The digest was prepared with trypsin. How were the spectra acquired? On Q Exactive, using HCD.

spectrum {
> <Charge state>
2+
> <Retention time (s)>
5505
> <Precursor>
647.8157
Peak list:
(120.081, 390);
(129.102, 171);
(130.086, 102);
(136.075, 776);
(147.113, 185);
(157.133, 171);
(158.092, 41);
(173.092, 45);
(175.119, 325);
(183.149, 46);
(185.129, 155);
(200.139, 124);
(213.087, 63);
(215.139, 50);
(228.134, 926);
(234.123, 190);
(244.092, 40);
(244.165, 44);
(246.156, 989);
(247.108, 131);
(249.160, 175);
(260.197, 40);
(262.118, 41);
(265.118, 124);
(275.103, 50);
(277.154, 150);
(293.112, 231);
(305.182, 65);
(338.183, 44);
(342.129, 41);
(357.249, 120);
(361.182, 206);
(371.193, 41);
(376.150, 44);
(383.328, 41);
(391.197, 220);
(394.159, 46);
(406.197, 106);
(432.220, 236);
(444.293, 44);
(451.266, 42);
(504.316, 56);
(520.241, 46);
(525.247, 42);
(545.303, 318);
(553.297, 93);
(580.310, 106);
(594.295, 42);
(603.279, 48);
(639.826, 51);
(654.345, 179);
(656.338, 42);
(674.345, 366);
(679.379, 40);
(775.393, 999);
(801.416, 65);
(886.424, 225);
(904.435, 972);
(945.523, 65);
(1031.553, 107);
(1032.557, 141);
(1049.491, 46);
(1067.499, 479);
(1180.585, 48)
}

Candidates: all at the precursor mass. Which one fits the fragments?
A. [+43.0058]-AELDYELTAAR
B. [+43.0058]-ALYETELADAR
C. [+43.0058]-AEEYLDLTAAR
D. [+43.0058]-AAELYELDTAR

Answer: B

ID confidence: 0.90
Annotated peaks:
mz,ion
775.393,y7
246.156,y2
904.435,y8
228.134,b2
136.075,immonium Y
1067.499,y9
674.345,y6
175.119,y1
545.303,y5
432.220,y4
293.112,int. YE
886.424,y8-H2O
391.197,b3
361.182,y3
249.160,int. LY-CO
157.133,int. LA-CO
185.129,int. LA
277.154,int. LY
265.118,int. YE-CO
200.139,a2
406.197,int. LYE
275.103,int. YE-H2O
1180.585,y10
603.279,b5-H2O
520.241,b4
394.159,int. YET
376.150,int. YET-H2O
525.247,y9-H2O++
656.338,y6-H2O
371.193,int. LADA
158.092,y1-NH3